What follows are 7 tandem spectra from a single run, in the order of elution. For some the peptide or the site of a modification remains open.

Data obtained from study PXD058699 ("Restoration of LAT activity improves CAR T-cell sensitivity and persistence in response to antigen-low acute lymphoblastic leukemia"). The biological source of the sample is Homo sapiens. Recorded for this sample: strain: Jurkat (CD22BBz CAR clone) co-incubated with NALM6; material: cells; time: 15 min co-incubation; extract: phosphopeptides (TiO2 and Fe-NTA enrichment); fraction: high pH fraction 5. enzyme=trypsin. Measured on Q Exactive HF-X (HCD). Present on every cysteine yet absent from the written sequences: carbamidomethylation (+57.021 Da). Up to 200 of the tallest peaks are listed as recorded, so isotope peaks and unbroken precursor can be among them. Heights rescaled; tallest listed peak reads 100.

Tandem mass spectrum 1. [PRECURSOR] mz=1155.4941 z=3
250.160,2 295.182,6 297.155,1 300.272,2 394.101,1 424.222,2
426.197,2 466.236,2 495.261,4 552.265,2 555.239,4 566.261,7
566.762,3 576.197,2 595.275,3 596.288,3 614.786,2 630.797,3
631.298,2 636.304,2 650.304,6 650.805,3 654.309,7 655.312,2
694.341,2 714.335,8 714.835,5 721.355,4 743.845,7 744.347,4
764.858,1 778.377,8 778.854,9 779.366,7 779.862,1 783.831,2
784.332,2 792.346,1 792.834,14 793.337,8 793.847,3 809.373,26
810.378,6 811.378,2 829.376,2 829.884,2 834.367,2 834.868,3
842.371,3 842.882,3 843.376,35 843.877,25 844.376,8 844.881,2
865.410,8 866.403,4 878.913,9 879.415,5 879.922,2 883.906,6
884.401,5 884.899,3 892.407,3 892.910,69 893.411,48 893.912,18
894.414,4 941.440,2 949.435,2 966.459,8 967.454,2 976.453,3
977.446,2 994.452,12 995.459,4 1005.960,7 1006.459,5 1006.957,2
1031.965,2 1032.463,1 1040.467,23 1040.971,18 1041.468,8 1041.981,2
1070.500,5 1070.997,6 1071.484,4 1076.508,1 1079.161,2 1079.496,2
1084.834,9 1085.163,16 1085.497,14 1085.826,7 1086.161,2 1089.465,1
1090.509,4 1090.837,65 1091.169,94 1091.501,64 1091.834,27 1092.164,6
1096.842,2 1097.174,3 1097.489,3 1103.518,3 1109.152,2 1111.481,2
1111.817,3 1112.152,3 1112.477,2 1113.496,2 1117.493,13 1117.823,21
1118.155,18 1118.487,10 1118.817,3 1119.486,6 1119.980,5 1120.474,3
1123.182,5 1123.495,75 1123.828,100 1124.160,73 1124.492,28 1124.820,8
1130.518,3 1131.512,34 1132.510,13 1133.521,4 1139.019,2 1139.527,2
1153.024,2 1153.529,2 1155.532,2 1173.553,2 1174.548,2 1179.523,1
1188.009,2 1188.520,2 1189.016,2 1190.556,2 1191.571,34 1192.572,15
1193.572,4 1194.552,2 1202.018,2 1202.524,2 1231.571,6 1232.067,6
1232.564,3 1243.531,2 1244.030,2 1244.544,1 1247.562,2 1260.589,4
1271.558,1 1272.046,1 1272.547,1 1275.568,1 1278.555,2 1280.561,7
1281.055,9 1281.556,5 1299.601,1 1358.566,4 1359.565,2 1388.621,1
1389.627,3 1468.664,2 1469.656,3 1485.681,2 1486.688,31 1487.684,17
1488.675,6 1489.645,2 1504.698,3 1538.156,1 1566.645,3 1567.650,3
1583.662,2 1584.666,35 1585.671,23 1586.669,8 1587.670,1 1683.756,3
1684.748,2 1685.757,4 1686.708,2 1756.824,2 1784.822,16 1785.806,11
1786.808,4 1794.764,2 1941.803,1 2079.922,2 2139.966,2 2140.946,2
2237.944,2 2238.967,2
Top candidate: not identified

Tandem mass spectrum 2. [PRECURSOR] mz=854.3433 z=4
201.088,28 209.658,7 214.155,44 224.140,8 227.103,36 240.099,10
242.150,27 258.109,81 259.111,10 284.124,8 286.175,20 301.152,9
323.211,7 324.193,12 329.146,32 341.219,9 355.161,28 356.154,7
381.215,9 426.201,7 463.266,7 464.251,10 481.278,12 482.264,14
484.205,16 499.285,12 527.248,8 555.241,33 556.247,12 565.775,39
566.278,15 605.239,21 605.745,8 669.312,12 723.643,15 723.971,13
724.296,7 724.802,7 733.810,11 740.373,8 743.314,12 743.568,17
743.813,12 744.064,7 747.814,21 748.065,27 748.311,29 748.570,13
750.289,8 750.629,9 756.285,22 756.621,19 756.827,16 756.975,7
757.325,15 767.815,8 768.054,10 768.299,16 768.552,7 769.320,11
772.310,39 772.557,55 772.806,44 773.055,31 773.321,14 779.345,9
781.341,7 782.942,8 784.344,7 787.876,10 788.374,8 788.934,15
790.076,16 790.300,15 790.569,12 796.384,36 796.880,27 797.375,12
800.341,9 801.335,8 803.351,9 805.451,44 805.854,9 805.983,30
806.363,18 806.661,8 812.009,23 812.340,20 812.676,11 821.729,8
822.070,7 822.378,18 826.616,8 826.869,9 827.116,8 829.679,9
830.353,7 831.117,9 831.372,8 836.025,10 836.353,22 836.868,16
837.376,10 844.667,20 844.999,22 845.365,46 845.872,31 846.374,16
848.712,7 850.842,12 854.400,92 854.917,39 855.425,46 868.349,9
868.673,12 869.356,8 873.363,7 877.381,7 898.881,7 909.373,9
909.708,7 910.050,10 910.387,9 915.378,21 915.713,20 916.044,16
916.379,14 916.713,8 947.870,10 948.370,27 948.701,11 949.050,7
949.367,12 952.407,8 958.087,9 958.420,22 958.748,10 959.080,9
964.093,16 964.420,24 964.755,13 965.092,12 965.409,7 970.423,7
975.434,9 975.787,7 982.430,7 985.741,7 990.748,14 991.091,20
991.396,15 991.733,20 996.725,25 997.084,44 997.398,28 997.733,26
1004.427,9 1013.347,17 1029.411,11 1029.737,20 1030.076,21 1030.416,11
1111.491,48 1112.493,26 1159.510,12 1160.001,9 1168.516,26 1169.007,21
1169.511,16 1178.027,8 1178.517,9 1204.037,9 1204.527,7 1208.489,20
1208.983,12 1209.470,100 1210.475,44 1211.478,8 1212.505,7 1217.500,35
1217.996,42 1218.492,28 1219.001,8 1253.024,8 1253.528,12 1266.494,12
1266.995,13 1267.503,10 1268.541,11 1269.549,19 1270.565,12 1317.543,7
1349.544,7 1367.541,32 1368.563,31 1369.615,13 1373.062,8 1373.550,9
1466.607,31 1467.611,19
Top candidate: GAEAPEQEAPEEALGHSS(+79.97)CSS(+79.97)PSR(+6.02)DCQAER(+6.02)
Confidence: 0.35
Competing matches: GAEAPEQEAPEEALGHS(+79.97)SCSS(+79.97)PSR(+6.02)DCQAER(+6.02) - 0.30; GAEAPEQEAPEEALGHS(+79.97)SCS(+79.97)SPSR(+6.02)DCQAER(+6.02) - 0.10; GAEAPEQEAPEEALGHSS(+79.97)CS(+79.97)SPSR(+6.02)DCQAER(+6.02) - 0.10; something else - 0.15
Identified fragments, assuming the first:
y3: 381.215
y5: 669.312
y6: 784.344
y9^2: 565.775
y12^2: 772.806
y21^2: 1266.494
y21^3: 844.667
y22^3: 868.349
y26^3: 1029.411
b3: 258.109
b4: 329.146
b5: 426.201
b6: 555.241
y11-17: 1367.541
y14-98^2: 850.842
y16-98^2: 947.870
y17-98^2: 1004.427
y20-17^2: 1209.470
y21-98^2: 1217.500
y22-98^2: 1253.024
y23-98^2: 1317.543
b3-18: 240.099
b16-17^2: 800.341
a4: 301.152
a6: 527.248
internal ALG: 242.150
internal PEQ: 355.161
internal PEQE: 484.205
b3+i: 259.111
b6+i: 556.247
y9^2+i: 566.278
y21^3+i: 844.999
y26^3+i: 1029.737
y26^3+2i: 1030.076
y26^3+3i: 1030.416
y21-98^2+i: 1217.996
y21-98^2+2i: 1218.492
y21-98^2+3i: 1219.001
y22-98^2+i: 1253.528
y21^2+i: 1266.995
y21^2+2i: 1267.503

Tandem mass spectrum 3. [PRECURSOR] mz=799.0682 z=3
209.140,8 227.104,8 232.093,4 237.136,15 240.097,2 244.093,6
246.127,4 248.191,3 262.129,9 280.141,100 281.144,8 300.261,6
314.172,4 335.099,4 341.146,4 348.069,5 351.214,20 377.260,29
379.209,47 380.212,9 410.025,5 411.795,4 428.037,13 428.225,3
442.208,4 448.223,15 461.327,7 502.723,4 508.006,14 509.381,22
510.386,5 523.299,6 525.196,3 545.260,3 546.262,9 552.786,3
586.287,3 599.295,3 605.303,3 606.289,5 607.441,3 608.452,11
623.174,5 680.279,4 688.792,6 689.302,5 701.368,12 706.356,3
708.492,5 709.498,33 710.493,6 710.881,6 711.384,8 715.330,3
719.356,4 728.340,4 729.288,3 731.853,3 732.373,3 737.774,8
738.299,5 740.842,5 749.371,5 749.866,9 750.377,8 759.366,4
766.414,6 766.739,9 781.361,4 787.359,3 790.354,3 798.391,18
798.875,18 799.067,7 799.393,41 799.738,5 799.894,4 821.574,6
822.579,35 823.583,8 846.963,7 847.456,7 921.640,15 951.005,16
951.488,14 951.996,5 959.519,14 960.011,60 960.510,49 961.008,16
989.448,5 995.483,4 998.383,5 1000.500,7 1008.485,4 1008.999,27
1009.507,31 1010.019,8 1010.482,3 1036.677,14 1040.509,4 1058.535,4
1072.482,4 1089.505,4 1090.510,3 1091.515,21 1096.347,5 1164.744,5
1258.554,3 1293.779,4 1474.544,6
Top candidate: AAHVPENS(+79.97)DTEQDVLTVK(+4.03)PVR(+6.02)
Confidence: 0.85
Competing matches: AAHVPENSDT(+79.97)EQDVLTVK(+4.03)PVR(+6.02) - 0.15
Mass error: +0.1 ppm | Protein match: Zinc finger protein 106 (ZNF106, Q9H2Y7) | Order taken from the database: A1-H3, P5-E6, S8-T10, P19-R21
Identified fragments, assuming the first:
y3: 377.260
y4: 509.381
y5: 608.452
y6: 709.498
y7: 822.579
y7^2: 411.795
y8: 921.640
y8^2: 461.327
y9: 1036.677
y10: 1164.744
y11: 1293.779
y17^2: 1008.999
y18^2: 1058.535
b3: 280.141
b4: 379.209
b6: 605.303
b7: 719.356
b13: 1474.544
b13^2: 737.774
y15-98^2: 846.963
y17-98^2: 960.011
b3-18: 262.129
b10-98^2: 502.723
b13-98^2: 688.792
a4: 351.214
parent-98^3: 766.414
parent^3: 799.067
internal HV-28: 209.140
internal PE: 227.104
internal HV: 237.136
internal EN: 244.093
internal PEN: 341.146
internal PENS(+79.97)D: 623.174
b3+i: 281.144
b4+i: 380.212
y4+i: 510.386
y7+i: 823.583
y17-98^2+i: 960.510
y17-98^2+2i: 961.008
y17^2+i: 1009.507

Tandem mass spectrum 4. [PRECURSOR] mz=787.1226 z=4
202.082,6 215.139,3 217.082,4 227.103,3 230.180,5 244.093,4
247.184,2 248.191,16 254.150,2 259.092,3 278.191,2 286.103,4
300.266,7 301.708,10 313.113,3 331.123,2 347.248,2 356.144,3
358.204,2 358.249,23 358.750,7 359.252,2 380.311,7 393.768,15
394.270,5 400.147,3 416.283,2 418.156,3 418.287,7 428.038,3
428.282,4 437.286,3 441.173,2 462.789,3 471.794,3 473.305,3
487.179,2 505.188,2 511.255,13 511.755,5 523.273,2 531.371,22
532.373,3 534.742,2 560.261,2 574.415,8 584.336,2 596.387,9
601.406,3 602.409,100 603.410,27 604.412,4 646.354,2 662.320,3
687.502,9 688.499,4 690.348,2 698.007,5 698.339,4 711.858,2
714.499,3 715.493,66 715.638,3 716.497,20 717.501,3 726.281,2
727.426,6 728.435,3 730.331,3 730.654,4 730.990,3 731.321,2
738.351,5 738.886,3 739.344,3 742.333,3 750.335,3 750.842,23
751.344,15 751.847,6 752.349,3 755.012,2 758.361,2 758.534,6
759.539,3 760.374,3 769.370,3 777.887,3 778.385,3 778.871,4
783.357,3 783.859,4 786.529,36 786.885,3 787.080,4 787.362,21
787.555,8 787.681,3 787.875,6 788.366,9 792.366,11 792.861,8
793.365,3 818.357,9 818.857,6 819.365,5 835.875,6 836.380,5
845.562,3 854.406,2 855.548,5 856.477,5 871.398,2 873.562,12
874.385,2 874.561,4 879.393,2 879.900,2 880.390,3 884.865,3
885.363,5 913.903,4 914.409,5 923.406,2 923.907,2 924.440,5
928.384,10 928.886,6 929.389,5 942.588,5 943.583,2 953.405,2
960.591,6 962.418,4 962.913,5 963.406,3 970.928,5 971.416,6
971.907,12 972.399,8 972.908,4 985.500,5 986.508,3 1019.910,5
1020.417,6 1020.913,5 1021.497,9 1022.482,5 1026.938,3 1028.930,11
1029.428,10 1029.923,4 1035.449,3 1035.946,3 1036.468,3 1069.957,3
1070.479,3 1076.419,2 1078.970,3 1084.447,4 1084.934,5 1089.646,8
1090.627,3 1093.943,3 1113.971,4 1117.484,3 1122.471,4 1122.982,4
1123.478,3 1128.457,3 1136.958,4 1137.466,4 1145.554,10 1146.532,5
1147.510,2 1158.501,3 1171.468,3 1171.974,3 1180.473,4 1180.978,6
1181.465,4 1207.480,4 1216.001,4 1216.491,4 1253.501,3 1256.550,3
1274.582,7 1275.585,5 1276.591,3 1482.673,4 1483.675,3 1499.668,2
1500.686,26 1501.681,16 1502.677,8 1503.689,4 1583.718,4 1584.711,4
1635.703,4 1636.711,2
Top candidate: R(+6.02)LAALALASSENSSST(+79.97)PEECEEMSEK(+4.03)PK(+4.03)
Confidence: 0.95
Competing matches: none close
Mass error: +2.3 ppm | Protein match: Nucleolar protein 56 (NOP56, O00567) | Order taken from the database: R1-A3, S15-T16, P17-E18, C20-E21, S24-E25, P27-K28
Identified fragments:
y2: 248.191
y3: 380.311
y5: 596.387
y6: 727.426
y7: 856.477
y9: 1145.554
y10: 1274.582
y12: 1500.686
y12^2: 750.842
y14^2: 884.865
y15^2: 928.384
y16^2: 971.907
y17^2: 1028.930
y19^2: 1136.958
y20^2: 1180.473
y21^2: 1216.001
b3: 347.248
b4: 418.287
b5: 531.371
b6: 602.409
b6^2: 301.708
b7: 715.493
b7^2: 358.249
b8^2: 393.768
b9: 873.562
b9^2: 437.286
b10: 960.591
b11: 1089.646
y2-18: 230.180
y12-18: 1482.673
y12-17^2: 742.333
y13-98: 1583.718
y13-98^2: 792.366
y14-98^2: 835.875
y15-98^2: 879.393
y17-18^2: 1019.910
y18-18^2: 1084.447
y18-17^2: 1084.934
y20-18^2: 1171.468
y21-17^2: 1207.480
b9-18: 855.548
b9-18^2: 428.282
b10-18: 942.588
b10-18^2: 471.794
a6: 574.415
a7: 687.502
a9: 845.562
internal NS: 202.082
internal SE: 217.082
internal PE: 227.103
internal EN: 244.093
internal EE: 259.092
internal SEN-18: 313.113
internal SEN: 331.123
internal PEE: 356.144
internal SSEN: 418.156
b7^2+i: 358.750
b7^2+2i: 359.252
b8^2+i: 394.270
b5+i: 532.373
b6+i: 603.410
b6+2i: 604.412
a7+i: 688.499
b7+i: 716.497
b7+2i: 717.501
y6+i: 728.435
y12^2+i: 751.344
y12^2+2i: 751.847
y12^2+3i: 752.349
y13-98^2+i: 792.861
y13-98^2+2i: 793.365
y14-98^2+i: 836.380
b9+i: 874.561
y15-98^2+i: 879.900
y14^2+i: 885.363
y15^2+i: 928.886
y15^2+2i: 929.389
b10-18+i: 943.583
y17-18^2+i: 1020.417
y17-18^2+2i: 1020.913
y17^2+i: 1029.428
y17^2+2i: 1029.923
y19^2+i: 1137.466
y20-18^2+i: 1171.974
y20^2+i: 1180.978
y10+i: 1275.585
y10+2i: 1276.591
y12-18+i: 1483.675
y12+i: 1501.681
y12+2i: 1502.677
y12+3i: 1503.689
y13-98+i: 1584.711

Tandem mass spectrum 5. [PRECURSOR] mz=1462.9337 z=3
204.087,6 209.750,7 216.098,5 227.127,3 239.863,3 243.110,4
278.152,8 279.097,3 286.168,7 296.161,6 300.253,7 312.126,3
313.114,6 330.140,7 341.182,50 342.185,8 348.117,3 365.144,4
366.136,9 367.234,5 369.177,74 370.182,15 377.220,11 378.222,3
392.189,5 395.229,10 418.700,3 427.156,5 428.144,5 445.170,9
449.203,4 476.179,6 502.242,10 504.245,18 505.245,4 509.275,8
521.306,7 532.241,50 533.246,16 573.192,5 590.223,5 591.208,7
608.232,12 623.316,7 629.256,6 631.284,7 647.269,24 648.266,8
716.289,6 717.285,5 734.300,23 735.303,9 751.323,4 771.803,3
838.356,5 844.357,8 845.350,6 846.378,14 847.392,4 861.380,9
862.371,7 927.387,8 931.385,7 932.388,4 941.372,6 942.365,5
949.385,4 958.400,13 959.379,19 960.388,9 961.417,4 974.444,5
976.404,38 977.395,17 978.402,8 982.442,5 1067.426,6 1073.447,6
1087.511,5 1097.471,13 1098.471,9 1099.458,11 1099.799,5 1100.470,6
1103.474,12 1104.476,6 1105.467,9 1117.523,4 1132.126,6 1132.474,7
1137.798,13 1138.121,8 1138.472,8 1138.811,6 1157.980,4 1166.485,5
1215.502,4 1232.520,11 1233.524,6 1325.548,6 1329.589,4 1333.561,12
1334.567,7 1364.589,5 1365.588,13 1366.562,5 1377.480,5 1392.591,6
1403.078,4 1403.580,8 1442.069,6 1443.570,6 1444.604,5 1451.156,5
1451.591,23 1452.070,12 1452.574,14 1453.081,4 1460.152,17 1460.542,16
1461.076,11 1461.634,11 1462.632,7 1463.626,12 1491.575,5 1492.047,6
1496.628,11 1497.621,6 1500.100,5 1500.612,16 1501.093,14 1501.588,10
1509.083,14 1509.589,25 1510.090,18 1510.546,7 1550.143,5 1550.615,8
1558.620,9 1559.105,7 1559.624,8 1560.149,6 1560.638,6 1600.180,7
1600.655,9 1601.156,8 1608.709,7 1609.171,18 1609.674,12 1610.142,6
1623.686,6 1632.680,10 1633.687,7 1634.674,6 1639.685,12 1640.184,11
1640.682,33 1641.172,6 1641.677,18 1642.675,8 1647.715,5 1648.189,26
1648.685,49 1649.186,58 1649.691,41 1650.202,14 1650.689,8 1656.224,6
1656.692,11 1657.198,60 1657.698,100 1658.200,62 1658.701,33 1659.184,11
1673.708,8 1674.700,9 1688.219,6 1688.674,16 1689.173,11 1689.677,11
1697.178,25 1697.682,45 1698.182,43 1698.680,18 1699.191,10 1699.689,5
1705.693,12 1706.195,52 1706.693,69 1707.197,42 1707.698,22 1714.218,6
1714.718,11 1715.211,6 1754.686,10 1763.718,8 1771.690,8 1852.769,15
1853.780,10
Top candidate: QSGLYDSQNPPTVNNCAQDRES(+79.97)PDGSYTEEQSQESEMK with an M+1 precursor
Confidence: 0.50
Competing matches: something else - 0.50
Identified fragments:
y2: 278.152
y7: 838.356
y11: 1325.548
y14: 1632.680
y29^2: 1697.178
b2: 216.098
b7: 751.323
y8-17: 949.385
y13-17: 1558.620
y25-17^2: 1491.575
y26-98^2: 1500.612
y29-98^2: 1648.189
y29-17^2: 1688.674
y32-18^2: 1852.769
b4-17: 369.177
b5-17: 532.241
b6-17: 647.269
b7-17: 734.300
b8-18: 861.380
b8-17: 862.371
b9-17: 976.404
b10-17: 1073.447
internal PPT: 296.161
internal SQN: 330.140
internal PPTV: 395.229
internal DSQN: 445.170
internal GLYD: 449.203
internal PPTVN: 509.275
internal PPTVNN: 623.316
b4-17+i: 370.182
b5-17+i: 533.246
b7-17+i: 735.303
y13-17+i: 1559.624
y13-17+2i: 1560.638
y14+i: 1633.687
y29-98^2+i: 1648.685
y29-98^2+2i: 1649.186
y29-98^2+3i: 1649.691
y29-17^2+i: 1689.173
y29-17^2+2i: 1689.677
y29^2+i: 1697.682
y29^2+2i: 1698.182
y29^2+3i: 1698.680

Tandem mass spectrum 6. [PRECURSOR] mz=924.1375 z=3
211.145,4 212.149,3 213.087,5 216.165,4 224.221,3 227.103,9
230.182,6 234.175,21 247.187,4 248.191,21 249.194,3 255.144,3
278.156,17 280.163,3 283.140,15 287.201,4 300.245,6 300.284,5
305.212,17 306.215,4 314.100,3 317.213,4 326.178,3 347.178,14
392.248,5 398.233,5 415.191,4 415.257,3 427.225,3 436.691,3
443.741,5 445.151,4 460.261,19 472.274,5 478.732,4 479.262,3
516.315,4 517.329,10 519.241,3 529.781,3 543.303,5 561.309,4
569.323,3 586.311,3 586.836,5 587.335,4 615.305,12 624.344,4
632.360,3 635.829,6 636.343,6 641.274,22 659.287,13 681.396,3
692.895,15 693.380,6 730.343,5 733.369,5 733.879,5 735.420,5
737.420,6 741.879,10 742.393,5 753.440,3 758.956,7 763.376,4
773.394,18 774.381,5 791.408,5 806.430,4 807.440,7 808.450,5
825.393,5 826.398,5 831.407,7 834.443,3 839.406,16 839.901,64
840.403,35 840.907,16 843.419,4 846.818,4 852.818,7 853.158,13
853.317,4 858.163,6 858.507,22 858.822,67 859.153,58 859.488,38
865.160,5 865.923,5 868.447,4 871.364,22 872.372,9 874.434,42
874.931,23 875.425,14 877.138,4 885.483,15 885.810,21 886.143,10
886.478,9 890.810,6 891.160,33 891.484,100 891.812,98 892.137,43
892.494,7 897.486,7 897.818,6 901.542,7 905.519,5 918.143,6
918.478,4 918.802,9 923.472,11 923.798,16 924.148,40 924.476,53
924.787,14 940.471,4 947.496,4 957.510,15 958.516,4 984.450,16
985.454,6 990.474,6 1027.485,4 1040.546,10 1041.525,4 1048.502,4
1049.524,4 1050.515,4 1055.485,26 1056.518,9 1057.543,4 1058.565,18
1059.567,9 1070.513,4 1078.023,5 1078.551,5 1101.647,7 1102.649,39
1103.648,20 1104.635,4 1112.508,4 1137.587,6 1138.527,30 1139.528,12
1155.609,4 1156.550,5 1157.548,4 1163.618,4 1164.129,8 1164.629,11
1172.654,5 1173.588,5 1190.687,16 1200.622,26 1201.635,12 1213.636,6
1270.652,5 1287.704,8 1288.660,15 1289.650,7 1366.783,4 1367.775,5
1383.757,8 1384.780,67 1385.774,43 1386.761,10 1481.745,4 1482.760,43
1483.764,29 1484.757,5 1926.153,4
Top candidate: R(+6.02)DS(+79.97)ITPDIATK(+4.03)PGQPLFLDSIS(+79.97)PK(+4.03)
Confidence: 0.85
Competing matches: R(+6.02)DS(+79.97)ITPDIATK(+4.03)PGQPLFLDS(+79.97)ISPK(+4.03) - 0.10
Mass error: -1.1 ppm | Protein match: Zinc finger protein 800 (ZNF800, Q2TB10) | Order taken from the database: R1-D2, I4-T5, P6-D7, P12-Q14, P15-L16, S20-I21, P23-K24
Identified fragments, assuming the first:
y2: 248.191
y3: 415.191
y5: 615.305
y6: 730.343
y7: 843.419
y8: 990.474
y10: 1200.622
y13: 1482.760
y13^2: 741.879
y21^2: 1163.618
b2: 278.156
b3: 445.151
b5: 659.287
b7: 871.364
b8: 984.450
b9: 1055.485
b10: 1156.550
b11: 1288.660
b19^2: 1078.551
y2-18: 230.182
y3-98: 317.213
y5-98: 517.329
y6-98: 632.360
y7-18: 825.393
y7-17: 826.398
y10-98: 1102.649
y12-98: 1287.704
y13-98: 1384.780
y13-98^2: 692.895
y13-17^2: 733.369
y14-98^2: 758.956
y16-17^2: 885.483
y17-98^2: 901.542
b3-98: 347.178
b4-98: 460.261
b5-98: 561.309
b5-18: 641.274
b7-98: 773.394
b8-98^2: 443.741
b9-98: 957.510
b9-98^2: 479.262
b9-18^2: 519.241
b10-98: 1058.565
b10-18: 1138.527
b10-98^2: 529.781
b11-98: 1190.687
b11-18: 1270.652
b11-18^2: 635.829
parent-98^3: 891.484
parent-18^3: 918.143
internal PL: 211.145
internal PD: 213.087
internal TK(+4.03)-18: 216.165
internal TK(+4.03): 234.175
internal PGQ: 283.140
internal K(+4.03)PG: 287.201
internal ATK(+4.03): 305.212
y2+i: 249.194
internal ATK(+4.03)+i: 306.215
b7+i: 872.372
parent-98^3+i: 891.812
parent-18^3+i: 918.478
b9-98+i: 958.516
b8+i: 985.454
b10-98+i: 1059.567
y10-98+i: 1103.648
b10-18+i: 1139.528
b10+i: 1157.548
y21^2+i: 1164.129
y21^2+2i: 1164.629
y10+i: 1201.635
y13-98+i: 1385.774
y13+i: 1483.764
y13+2i: 1484.757

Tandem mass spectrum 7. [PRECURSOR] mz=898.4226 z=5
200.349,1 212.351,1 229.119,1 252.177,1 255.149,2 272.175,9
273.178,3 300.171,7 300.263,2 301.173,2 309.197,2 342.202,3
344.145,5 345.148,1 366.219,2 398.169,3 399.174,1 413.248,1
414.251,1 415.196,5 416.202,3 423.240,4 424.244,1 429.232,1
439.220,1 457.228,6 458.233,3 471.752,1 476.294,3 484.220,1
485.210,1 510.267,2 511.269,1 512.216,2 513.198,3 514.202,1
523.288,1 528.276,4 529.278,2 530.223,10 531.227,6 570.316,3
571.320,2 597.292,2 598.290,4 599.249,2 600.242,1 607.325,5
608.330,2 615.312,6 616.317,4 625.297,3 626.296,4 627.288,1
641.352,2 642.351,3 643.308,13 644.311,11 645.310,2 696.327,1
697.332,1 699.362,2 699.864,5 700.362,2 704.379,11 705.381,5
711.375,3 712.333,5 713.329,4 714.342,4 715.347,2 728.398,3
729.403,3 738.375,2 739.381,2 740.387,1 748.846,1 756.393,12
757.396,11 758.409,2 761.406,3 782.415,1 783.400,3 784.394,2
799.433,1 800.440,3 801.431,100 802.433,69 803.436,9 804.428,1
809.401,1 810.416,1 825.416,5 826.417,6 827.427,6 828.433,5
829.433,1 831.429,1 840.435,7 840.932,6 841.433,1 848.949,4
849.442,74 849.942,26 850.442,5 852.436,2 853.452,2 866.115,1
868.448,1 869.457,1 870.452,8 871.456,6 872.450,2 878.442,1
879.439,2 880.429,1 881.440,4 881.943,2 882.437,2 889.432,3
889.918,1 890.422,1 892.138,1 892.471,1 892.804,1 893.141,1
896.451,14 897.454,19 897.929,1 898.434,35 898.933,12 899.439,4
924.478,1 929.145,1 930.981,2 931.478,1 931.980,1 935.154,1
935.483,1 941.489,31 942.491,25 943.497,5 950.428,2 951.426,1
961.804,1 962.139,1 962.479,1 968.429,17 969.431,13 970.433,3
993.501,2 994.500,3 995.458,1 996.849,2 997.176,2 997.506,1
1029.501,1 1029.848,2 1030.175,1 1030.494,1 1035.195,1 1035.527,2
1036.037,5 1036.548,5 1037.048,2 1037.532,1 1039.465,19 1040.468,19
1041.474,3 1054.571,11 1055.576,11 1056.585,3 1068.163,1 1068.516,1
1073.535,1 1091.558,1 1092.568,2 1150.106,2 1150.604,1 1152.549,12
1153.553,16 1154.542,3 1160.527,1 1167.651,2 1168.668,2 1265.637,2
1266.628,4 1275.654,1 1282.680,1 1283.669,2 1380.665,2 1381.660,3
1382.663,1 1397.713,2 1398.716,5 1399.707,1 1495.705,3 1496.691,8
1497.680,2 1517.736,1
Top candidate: TGSS(+79.97)LLK(+4.03)EEEEDGQEGS(+79.97)IHNLPLVTSQR(+6.02)PFYDGPMPTPR(+6.02)
Confidence: 0.15
Competing matches: TGS(+79.97)SLLK(+4.03)EEEEDGQEGS(+79.97)IHNLPLVTSQR(+6.02)PFYDGPMPTPR(+6.02) - 0.15; T(+79.97)GSSLLK(+4.03)EEEEDGQEGS(+79.97)IHNLPLVTSQR(+6.02)PFYDGPMPTPR(+6.02) - 0.10; TGS(+79.97)S(+79.97)LLK(+4.03)EEEEDGQEGSIHNLPLVTSQR(+6.02)PFYDGPMPTPR(+6.02) - 0.10; something else - 0.50
Identified fragments, assuming the first:
y4: 476.294
y5: 607.325
y6: 704.379
y7: 761.406
y15^2: 881.440
y16^2: 930.981
y18^2: 1036.037
y19^2: 1092.568
y27^3: 1029.501
b21-98^2: 1160.527
parent^3: 1496.691
y5+i: 608.330
y6+i: 705.381
y15^2+i: 881.943
y16^2+i: 931.478
y16^2+2i: 931.980